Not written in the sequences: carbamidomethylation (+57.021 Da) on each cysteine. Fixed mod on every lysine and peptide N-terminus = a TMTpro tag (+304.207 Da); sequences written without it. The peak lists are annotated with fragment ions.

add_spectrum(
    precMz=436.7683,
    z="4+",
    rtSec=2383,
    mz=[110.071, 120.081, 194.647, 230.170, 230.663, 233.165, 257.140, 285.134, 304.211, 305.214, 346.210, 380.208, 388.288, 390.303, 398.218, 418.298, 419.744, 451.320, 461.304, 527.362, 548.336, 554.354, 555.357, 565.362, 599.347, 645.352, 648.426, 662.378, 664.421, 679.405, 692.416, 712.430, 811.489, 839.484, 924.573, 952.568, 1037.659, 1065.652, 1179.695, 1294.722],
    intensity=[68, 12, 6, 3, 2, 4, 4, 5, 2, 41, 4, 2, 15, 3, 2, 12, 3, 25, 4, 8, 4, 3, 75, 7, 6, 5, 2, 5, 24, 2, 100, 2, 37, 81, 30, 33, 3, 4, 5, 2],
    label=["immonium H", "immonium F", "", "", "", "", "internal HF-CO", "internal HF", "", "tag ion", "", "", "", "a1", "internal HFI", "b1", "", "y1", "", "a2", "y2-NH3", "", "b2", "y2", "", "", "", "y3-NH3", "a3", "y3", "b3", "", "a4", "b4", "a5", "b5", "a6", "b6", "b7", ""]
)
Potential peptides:
1. IHHFIINNK (very strong)
Mods: only the fixed ones | Monoisotopic mass: 1743.0441 Da | Precursor error: -0.0 ppm | Intensity explained: 90% | Bonds covered: 8 of 8 | Stretches of unproven order: none

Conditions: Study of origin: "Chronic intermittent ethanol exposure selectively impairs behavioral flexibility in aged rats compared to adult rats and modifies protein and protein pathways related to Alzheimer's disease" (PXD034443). The sample comes from Rattus norvegicus. Recorded for this sample: material: hippocampus; time: aged (70 weeks old at start); tmt mix: ethanol gavage and water gavage rats; fraction: 23. Proteolysis was carried out with trypsin. Spectra were acquired on Q Exactive HF.